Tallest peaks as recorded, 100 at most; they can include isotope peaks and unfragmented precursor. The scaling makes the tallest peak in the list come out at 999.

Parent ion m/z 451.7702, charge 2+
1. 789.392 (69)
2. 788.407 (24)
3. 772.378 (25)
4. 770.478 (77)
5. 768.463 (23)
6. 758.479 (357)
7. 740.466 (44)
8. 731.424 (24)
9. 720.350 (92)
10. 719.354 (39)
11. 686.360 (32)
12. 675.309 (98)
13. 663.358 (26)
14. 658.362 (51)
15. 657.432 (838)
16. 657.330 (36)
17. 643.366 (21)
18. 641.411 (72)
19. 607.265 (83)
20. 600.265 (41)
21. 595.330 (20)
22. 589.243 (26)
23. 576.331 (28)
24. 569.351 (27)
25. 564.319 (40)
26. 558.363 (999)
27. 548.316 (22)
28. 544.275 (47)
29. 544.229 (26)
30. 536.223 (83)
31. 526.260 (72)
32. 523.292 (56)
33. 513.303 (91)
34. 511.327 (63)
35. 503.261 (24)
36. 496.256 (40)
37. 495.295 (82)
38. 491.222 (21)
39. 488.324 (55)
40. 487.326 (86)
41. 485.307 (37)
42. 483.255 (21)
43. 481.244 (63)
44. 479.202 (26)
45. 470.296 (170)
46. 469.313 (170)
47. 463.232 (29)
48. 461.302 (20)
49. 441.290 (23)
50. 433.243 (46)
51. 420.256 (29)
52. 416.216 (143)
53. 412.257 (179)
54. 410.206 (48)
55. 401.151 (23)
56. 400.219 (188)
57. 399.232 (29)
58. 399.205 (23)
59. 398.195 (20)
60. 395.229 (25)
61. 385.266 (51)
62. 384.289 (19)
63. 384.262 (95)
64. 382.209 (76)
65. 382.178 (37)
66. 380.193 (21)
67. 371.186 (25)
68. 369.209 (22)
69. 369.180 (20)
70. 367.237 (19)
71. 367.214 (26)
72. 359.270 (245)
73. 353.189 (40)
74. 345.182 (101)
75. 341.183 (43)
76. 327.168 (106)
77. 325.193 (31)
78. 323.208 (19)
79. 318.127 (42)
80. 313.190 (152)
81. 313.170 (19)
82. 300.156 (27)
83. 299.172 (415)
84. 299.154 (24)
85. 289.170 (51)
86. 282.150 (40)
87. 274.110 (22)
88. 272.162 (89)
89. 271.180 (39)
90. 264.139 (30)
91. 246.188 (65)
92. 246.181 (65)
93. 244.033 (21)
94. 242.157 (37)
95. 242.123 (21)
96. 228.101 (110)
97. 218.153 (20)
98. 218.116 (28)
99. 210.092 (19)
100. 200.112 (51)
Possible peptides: {"(+57.02)-STVAQIVK": "45%", "(+57.02)-STVAQLVK": "45%"}
The sequence fits with Ile and with Leu.
Precursor neutral mass: 901.526 Da
Ions assigned (best match): y2 at 246.181, y3 at 359.270, y4 at 487.326, y5 at 558.363, y6 at 657.432, y7 at 758.479, b3 at 345.182, b4 at 416.216, b5 at 544.275, y4-18 at 469.313, y4-17 at 470.296, y7-18 at 740.466, b2-18 at 228.101, b3-18 at 327.168, b5-18 at 526.260, a2 at 218.116, int(TVA) at 272.162, int(VAQ) at 299.172, int(AQI) at 313.190, int(TVAQ) at 400.219, int(VAQI) at 412.257

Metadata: The enzyme used for digestion was trypsin. Note that the instrument was timsTOF Pro.